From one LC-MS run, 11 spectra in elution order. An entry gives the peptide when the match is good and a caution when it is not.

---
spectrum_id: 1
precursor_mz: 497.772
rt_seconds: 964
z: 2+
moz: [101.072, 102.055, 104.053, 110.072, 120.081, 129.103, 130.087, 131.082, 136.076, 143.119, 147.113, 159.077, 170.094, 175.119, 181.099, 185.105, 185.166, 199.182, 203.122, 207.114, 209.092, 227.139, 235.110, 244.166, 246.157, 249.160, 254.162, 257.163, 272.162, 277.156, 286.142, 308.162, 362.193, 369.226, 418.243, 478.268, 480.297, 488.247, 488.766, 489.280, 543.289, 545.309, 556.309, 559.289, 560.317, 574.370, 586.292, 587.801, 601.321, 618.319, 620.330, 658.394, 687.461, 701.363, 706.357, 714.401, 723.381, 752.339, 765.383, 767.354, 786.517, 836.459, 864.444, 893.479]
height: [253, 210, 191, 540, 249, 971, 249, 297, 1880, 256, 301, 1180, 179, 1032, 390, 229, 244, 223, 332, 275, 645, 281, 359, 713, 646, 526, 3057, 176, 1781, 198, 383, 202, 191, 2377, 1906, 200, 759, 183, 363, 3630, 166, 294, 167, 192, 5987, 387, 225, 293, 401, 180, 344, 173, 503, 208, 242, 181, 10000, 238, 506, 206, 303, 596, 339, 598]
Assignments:
175.119 → y1
418.243 → y4
489.280 → y5
560.317 → y6
723.381 → y7
362.193 → y7++
836.459 → y8
893.479 → y9
159.077 → b2
272.162 → b3
257.163 → y2-NH3
543.289 → y6-NH3
706.357 → y7-NH3
559.289 → b6-H2O
131.082 → a2
244.166 → a3
488.766 → precursor-H2O++
207.114 → int(YA-CO)
235.110 → int(YA)
249.160 → int(IY-CO)
277.156 → int(IY)
136.076 → immonium Y
Peptide: TGIYAAGSVR
Probability: 99%
Formula: C43H71N13O14

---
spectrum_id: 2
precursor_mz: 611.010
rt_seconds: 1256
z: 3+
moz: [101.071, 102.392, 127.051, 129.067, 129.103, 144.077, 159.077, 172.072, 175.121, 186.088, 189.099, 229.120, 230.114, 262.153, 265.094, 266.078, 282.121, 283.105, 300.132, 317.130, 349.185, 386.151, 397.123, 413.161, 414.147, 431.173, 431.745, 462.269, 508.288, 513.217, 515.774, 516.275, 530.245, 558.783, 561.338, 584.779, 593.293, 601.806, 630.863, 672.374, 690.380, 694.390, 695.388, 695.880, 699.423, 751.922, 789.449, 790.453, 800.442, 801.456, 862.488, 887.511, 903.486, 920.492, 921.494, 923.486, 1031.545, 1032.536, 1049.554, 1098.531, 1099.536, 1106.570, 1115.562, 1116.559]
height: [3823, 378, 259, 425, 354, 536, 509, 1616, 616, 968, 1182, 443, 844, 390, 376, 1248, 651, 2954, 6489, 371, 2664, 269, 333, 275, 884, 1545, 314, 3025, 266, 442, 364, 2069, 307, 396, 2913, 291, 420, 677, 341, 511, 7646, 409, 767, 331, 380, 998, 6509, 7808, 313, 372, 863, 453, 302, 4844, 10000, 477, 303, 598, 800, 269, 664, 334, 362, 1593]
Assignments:
175.121 → y1
699.423 → y6
1031.545 → y9
516.275 → y9++
630.863 → y11++
695.388 → y12++
751.922 → y13++
801.456 → y14++
159.077 → b2
230.114 → b3
800.442 → b8
1115.562 → b11-NH3
Peptide: TGAVIEKTFNAGEKIPR
Probability: 90%
Formula: C81H135N23O25
Probably co-isolated: NGQMVEVISSR/2 at m/z 610.31, with b2 172.072, y2 262.153, b3 300.132, y3 349.185, b4 431.173, y4 462.269, b5 530.245, y5 561.338, y6 690.380, y7 789.449, y8 920.492

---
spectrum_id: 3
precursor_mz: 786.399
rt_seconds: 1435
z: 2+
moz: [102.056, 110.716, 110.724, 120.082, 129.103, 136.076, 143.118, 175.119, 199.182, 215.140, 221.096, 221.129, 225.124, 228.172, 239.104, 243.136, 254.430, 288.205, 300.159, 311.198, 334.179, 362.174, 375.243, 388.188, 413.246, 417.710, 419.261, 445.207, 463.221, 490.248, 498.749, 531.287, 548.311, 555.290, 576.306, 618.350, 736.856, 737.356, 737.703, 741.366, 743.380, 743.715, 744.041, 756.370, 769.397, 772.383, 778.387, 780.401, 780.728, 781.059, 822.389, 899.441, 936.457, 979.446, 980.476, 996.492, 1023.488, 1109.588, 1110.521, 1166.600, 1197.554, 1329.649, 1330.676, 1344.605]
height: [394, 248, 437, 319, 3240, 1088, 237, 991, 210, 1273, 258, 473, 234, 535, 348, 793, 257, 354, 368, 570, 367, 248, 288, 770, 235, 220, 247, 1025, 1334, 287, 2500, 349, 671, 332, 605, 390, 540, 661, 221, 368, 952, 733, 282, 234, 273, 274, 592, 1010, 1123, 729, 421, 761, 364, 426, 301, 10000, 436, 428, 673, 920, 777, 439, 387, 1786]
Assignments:
175.119 → y1
288.205 → y2
822.389 → y6
936.457 → y7
1023.488 → y8
1110.521 → y9
1197.554 → y10
1344.605 → y11
736.856 → y12++
228.172 → b2
375.243 → b3
531.287 → b5-H2O
102.056 → immonium E
120.082 → immonium F
737.356 → y12++ isotope
Peptide: VKFSSSNEEFEIR
Probability: 90%
Formula: C69H106N18O24

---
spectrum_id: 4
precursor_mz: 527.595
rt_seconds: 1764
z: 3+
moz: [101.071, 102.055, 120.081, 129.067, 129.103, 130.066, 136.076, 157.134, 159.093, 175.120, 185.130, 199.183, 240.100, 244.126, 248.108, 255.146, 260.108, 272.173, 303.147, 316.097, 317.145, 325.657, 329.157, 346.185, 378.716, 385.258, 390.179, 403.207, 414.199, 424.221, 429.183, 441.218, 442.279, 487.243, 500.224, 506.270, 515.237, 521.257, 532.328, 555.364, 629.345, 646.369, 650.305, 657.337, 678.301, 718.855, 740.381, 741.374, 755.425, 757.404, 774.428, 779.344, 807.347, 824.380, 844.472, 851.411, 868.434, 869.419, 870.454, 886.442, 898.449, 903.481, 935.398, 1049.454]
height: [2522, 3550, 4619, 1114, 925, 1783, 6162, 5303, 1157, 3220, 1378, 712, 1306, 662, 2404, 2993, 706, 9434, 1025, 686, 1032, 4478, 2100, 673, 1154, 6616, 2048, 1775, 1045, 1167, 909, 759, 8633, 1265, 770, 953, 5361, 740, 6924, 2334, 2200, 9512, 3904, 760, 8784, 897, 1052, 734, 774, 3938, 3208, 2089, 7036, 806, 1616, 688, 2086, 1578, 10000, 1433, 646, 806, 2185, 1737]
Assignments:
175.120 → y1
272.173 → y2
385.258 → y3
532.328 → y4
646.369 → y5
774.428 → y6
903.481 → y7
329.157 → b3
515.237 → b4
678.301 → b5
807.347 → b6
935.398 → b7
1049.454 → b8
255.146 → y2-NH3
629.345 → y5-NH3
757.404 → y6-NH3
886.442 → y7-NH3
487.243 → a4
650.305 → a5
390.179 → int(QNF)
101.071 → immonium Q
102.055 → immonium E
120.081 → immonium F
136.076 → immonium Y
159.093 → immonium W
Peptide: GRDWYEQNFIPR
Probability: 99%
Formula: C72H101N21O20

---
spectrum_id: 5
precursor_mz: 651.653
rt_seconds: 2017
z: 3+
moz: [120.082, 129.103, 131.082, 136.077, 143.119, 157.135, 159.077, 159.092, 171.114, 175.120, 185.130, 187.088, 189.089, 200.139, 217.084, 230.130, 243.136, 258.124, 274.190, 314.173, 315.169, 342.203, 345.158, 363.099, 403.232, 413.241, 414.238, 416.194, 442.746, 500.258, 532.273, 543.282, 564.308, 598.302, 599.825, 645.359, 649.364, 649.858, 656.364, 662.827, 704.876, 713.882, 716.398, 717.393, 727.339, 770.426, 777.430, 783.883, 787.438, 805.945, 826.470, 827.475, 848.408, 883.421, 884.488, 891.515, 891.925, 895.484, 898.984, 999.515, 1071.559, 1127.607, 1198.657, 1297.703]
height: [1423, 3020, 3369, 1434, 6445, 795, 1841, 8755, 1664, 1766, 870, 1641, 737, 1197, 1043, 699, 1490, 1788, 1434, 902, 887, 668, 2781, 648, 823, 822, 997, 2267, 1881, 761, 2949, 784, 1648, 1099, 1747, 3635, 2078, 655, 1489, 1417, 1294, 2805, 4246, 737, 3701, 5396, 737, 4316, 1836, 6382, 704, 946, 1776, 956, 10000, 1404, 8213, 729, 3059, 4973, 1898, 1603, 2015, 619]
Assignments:
175.120 → y1
598.302 → y9++
662.827 → y10++
727.339 → y11++
783.883 → y12++
848.408 → y13++
891.925 → y14++
171.114 → b2
883.421 → y14-NH3++
143.119 → a2
136.077 → immonium Y
159.092 → immonium W
Peptide: GISELEEYTEGRVWER
Probability: 90%
Formula: C85H129N23O30

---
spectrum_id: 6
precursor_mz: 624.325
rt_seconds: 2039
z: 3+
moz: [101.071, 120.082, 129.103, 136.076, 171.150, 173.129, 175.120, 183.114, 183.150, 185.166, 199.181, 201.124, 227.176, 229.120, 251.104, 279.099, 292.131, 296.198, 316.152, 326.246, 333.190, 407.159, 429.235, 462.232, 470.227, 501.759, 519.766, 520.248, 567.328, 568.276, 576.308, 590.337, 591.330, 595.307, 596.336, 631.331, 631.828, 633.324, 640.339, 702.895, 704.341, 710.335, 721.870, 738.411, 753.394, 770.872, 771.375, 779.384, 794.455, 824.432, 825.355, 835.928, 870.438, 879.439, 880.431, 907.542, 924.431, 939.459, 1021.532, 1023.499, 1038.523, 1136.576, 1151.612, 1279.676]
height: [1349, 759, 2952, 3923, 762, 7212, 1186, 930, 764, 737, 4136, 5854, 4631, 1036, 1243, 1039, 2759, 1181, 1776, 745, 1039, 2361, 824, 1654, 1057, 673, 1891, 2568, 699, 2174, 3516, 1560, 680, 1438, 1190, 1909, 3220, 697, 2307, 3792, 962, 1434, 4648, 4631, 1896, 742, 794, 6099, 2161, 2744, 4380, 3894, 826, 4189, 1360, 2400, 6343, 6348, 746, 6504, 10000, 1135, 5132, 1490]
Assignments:
175.120 → y1
333.190 → y3
462.232 → y4
753.394 → y6
824.432 → y7
939.459 → y8
1038.523 → y9
519.766 → y9++
1151.612 → y10
576.308 → y10++
1279.676 → y11
640.339 → y11++
721.870 → y12++
779.384 → y13++
835.928 → y14++
879.439 → y15++
201.124 → b2
429.235 → b4
631.331 → y11-H2O++
631.828 → y11-NH3++
770.872 → y13-NH3++
870.438 → y15-H2O++
183.114 → b2-H2O
296.198 → b3-H2O
173.129 → a2
229.120 → int(LD)
251.104 → int(DY-CO)
279.099 → int(DY)
292.131 → int(YQ)
316.152 → int(SLD)
407.159 → int(DYQ)
101.071 → immonium Q
136.076 → immonium Y
771.375 → y13-NH3++ isotope
Peptide: LSLDYQIVDAYKEASR
Probability: 99%
Formula: C83H131N21O28

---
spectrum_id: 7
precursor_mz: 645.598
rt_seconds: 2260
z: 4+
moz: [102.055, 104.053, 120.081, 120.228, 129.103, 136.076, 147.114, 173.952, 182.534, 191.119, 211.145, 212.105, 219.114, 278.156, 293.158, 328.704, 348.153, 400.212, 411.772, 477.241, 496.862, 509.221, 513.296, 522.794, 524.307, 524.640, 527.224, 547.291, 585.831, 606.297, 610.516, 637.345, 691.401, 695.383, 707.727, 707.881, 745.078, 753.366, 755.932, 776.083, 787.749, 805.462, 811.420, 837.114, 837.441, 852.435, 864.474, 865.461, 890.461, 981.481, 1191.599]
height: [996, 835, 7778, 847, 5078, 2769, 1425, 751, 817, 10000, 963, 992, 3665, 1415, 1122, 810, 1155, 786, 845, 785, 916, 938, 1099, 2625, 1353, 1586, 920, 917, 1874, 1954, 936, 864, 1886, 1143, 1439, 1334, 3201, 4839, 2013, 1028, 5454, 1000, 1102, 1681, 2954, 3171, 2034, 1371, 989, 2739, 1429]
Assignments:
147.114 → y1
278.156 → y2
606.297 → y5
753.366 → y6
852.435 → y7
981.481 → y8
1191.599 → y10
787.749 → y20+++
219.114 → b2
348.153 → b3
864.474 → b15++
129.103 → y1-H2O
191.119 → a2
211.145 → int(PL)
102.055 → immonium E
104.053 → immonium M
120.081 → immonium F
Peptide: AFEIIREKTGKDPLEVFEQAMK
Probability: 90%
Formula: C116H187N29O35S

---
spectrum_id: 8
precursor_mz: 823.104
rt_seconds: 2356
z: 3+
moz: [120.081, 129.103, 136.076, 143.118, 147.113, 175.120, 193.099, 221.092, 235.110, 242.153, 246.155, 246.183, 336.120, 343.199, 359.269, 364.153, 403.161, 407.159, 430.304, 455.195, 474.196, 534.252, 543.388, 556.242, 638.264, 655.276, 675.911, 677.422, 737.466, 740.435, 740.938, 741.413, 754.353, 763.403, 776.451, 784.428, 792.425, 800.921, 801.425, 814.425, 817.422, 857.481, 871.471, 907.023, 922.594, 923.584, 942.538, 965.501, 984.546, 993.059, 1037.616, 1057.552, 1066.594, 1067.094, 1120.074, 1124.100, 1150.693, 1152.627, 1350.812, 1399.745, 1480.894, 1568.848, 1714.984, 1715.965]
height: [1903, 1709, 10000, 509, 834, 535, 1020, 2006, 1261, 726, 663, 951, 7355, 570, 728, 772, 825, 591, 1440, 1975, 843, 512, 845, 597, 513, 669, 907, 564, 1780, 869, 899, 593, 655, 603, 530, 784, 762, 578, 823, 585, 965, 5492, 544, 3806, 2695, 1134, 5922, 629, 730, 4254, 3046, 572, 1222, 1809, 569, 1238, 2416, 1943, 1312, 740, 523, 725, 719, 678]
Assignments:
147.113 → y1
246.183 → y2
359.269 → y3
430.304 → y4
543.388 → y5
737.466 → y7
922.594 → y9
1037.616 → y10
1150.693 → y11
1350.812 → y13
675.911 → y13++
740.435 → y14++
857.481 → y16++
907.023 → y17++
942.538 → y18++
993.059 → y19++
1066.594 → y20++
1124.100 → y21++
1152.627 → y22++
221.092 → b2
336.120 → b3
655.276 → b6
754.353 → b7
129.103 → y1-H2O
984.546 → y19-NH3++
193.099 → a2
817.422 → precursor-NH3+++
235.110 → int(AY)
343.199 → int(TAVA)
364.153 → int(DFT)
120.081 → immonium F
136.076 → immonium Y
740.938 → y14++ isotope
1067.094 → y20++ isotope
Peptide: YGDFTAVAYESLLDGKGHLALVK
Probability: 99%
Formula: C114H175N27O34

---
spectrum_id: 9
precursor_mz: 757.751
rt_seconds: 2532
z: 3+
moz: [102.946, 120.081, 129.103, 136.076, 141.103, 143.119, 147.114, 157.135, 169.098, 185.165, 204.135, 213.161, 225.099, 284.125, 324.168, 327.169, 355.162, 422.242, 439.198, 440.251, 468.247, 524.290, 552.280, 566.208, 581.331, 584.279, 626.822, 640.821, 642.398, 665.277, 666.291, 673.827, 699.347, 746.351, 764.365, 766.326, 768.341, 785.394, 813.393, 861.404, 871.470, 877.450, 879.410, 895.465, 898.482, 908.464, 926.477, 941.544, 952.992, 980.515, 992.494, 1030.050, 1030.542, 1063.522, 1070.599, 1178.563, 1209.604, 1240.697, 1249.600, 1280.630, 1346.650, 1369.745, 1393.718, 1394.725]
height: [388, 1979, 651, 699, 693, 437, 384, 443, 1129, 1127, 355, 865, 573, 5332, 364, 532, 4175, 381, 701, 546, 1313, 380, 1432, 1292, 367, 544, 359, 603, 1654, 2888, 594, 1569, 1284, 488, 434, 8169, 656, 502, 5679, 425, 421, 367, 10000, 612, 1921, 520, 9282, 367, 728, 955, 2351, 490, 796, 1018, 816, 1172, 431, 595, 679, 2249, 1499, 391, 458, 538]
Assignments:
147.114 → y1
895.465 → y16++
980.515 → y18++
1030.050 → y19++
213.161 → b2
129.103 → y1-H2O
185.165 → a2
Peptide: VLVGIDM[Oxidation]EVGEVLLADRLGEK
Probability: 60%
Lower-ranked matches: something unlisted, probability 40%

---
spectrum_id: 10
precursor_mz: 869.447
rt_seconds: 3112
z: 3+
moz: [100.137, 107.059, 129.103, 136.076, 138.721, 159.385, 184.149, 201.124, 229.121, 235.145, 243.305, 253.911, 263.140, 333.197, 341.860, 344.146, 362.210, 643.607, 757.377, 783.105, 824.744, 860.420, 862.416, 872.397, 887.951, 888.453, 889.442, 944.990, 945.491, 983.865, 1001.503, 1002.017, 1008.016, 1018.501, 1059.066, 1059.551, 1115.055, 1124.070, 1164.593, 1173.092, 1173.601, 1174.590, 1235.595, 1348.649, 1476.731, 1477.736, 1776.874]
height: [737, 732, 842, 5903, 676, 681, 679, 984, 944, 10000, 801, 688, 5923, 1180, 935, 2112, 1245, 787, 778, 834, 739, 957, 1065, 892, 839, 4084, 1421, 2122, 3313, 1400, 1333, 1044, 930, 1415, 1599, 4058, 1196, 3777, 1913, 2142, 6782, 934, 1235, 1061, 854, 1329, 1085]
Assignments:
333.197 → y2
757.377 → y6
872.397 → y7
1476.731 → y12
887.951 → y15++
263.140 → b2
362.210 → b3
1018.501 → b18++
129.103 → y1-H2O
944.990 → b17-H2O++
945.491 → b17-NH3++
235.145 → a2
344.146 → int(VED)
136.076 → immonium Y
1477.736 → y12 isotope
Peptide: YVVEDLLGQLELSFKDGETHWK
Probability: 90%
Formula: C120H180N28O37

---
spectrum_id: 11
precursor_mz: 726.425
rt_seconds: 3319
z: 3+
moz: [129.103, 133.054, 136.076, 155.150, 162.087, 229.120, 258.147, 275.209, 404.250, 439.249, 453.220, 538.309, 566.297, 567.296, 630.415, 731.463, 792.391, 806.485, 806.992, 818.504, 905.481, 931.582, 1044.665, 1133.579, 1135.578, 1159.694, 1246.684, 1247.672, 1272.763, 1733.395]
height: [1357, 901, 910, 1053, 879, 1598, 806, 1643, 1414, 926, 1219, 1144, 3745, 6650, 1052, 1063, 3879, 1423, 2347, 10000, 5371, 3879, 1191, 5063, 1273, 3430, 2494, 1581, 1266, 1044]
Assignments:
275.209 → y2
404.250 → y3
630.415 → y5
731.463 → y6
818.504 → y7
931.582 → y8
1044.665 → y9
1159.694 → y10
1272.763 → y11
806.485 → y14++
566.297 → b5
792.391 → b7
905.481 → b8
1133.579 → b10
567.296 → b10++
1246.684 → b11
129.103 → y1-H2O
229.120 → int(ID)
258.147 → int(EK)
806.992 → y14++ isotope
Peptide: VSEHLPEIIDLISTLIEKK
Probability: 99%
Formula: C99H169N23O31

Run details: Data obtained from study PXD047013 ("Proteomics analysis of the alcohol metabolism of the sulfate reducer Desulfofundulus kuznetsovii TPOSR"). organism=Desulfofundulus sp. TPOSR. Proteins were subjected to digestion with trypsin. Fragment spectra were generated by HCD and measured on Orbitrap Exploris 480.